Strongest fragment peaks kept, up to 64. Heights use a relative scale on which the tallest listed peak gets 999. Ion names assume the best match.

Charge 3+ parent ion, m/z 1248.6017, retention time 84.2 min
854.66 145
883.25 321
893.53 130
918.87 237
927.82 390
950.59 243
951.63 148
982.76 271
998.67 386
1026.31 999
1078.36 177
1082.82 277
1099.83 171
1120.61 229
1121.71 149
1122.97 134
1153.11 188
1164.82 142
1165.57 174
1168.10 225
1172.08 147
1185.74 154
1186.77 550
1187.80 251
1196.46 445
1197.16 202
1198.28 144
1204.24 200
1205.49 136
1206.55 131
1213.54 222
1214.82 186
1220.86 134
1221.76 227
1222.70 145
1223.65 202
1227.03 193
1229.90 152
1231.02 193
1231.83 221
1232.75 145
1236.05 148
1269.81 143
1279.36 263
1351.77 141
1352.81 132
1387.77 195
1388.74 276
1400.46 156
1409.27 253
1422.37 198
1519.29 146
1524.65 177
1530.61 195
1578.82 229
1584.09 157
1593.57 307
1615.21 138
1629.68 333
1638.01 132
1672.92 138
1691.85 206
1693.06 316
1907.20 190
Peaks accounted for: none
Best match: unknown
Precursor neutral mass: 3742.783 Da

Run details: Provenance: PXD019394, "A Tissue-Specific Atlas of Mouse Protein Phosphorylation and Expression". The material is from Mus musculus. Proteolysis: trypsin. The instrument in this experiment was LTQ Orbitrap; ions were fragmented by CID. Expect fragment mass errors of up to 0.5 m/z.